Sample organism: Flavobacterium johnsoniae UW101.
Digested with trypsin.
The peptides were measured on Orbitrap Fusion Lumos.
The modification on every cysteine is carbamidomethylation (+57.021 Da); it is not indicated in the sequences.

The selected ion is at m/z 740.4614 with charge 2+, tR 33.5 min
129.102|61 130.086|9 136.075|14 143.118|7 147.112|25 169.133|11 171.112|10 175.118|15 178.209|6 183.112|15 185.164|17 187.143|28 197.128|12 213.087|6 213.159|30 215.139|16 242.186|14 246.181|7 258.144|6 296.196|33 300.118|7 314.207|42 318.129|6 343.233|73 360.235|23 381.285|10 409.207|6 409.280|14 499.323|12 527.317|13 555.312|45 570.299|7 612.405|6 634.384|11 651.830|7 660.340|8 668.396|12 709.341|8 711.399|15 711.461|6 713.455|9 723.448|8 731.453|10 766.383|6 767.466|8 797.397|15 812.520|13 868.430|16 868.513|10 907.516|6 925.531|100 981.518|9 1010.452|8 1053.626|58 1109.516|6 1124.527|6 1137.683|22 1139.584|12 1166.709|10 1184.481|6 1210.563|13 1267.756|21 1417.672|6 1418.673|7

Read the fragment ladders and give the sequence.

Neutral precursor mass: 1478.908 Da, from m/z 740.4614 at charge 2+.

In the y series, reading runs from the C-terminus and begins at water plus a proton (19.018):
y1 147.112: +128.094 = K
y2 246.181: +99.069 = V
y3 343.233: +97.052 = P
y5 555.312: +212.079 = a gap that fits D + P (order open)
y6 668.396: +113.084 = L/I
y7 767.466: +99.070 = V
y8 868.513: +101.047 = T
y9 925.531: +57.018 = G
y10 1053.626: +128.095 = K
y11 1166.709: +113.083 = L/I
y12 1267.756: +101.047 = T
Subtracting the last y ion from MH+: 212.16 = a gap that fits L/I + V (order open)

Reading from the N-terminal end, the b series starts at a proton (1.007):
b2 213.159: +212.152 = a gap that fits L/I + V (order open)
b3 314.207: +101.048 = T
b(n) 612.405: +298.198 = an open gap
b(n) 713.455: +101.050 = T
b(n) 812.520: +99.065 = V
b(n) 1137.683: +325.163 = an open gap
(MH+ - H2O) less the final b ion: 324.22 = an open gap

Together the steps give [212.152 Da]TLKGTVL[212.079 Da]PVK, with each open stretch written as its mass. Each L may be isoleucine.

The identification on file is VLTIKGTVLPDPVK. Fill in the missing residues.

VL weighs 212.152, for the gap of 212.152.
PD weighs 212.080, for the gap of 212.079.
The whole peptide comes to 1478.907 Da, against 1478.908 measured.

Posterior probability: 99%
Fragment matches: y1-H2O = 129.102, y1-NH3 = 130.086, y1 = 147.112, int. PV-CO = 169.133, a2 = 185.164, int. LT-CO = 187.143, int. PV = 197.128, int. PD = 213.087, b2 = 213.159, int. LT = 215.139, int. IK = 242.186, y2 = 246.181, int. GTV = 258.144, b3-H2O = 296.196, b3 = 314.207, y3 = 343.233, int. PDPV = 409.207, b4-H2O = 409.280, y10 2+ = 527.317, y5 = 555.312, b6 = 612.405, y12 2+ = 634.384, y6 = 668.396, b7 = 713.455, prec-H2O 2+ = 731.453, y7 = 767.466, b8 = 812.520, y8 = 868.513, y9-H2O = 907.516, y9 = 925.531, y10 = 1053.626, b11 = 1137.683, y11 = 1166.709, y12 = 1267.756